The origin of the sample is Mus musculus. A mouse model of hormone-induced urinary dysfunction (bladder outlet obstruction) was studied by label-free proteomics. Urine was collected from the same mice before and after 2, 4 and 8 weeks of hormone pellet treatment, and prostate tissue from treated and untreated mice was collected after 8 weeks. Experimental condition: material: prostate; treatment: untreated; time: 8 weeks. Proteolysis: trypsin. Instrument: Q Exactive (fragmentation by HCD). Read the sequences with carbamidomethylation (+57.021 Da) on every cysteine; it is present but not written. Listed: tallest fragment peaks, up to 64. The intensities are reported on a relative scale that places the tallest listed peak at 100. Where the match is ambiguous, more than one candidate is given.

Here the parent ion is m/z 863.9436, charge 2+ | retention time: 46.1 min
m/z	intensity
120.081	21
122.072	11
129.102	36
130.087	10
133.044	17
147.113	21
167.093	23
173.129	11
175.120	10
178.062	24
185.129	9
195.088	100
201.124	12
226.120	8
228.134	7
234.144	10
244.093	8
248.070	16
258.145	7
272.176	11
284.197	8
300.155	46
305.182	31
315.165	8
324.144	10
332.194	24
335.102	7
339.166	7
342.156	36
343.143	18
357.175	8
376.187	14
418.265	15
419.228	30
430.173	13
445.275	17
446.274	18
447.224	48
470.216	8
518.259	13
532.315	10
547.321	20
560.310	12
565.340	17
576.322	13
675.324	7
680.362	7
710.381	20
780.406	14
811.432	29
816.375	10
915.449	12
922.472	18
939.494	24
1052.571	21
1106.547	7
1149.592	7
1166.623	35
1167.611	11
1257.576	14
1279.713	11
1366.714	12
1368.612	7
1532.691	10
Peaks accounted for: 147.113 = y1, 446.274 = y4, 547.321 = y5, 710.381 = y6, 811.432 = y7, 939.494 = y8, 1052.571 = y9, 1166.623 = y10, 1279.713 = y11, 1366.714 = y12, 201.124 = b2, 675.324 = b6, 129.102 = y1-H2O, 130.087 = y1-NH3, 922.472 = y8-NH3, 1149.592 = y10-NH3, 343.143 = b3-H2O, 430.173 = b4-H2O, 173.129 = a2, 315.165 = int(SLN), 335.102 = int(SCS), 133.044 = imm C(cam)
Assignment: ISCSLNLQTYTGNKK
Conf.: very strong, 99%
Mods: only the fixed ones; Monoisotopic mass: 1725.8720 Da; Cleavages seen: 11 of 14; Protein match: Protein-glutamine gamma-glutamyltransferase 4 (Tgm4, Q8BZH1); Location: 492-506; Specificity: one end was not made by the enzyme; Order not fixed by the main ion series: I1-S2, G12-K14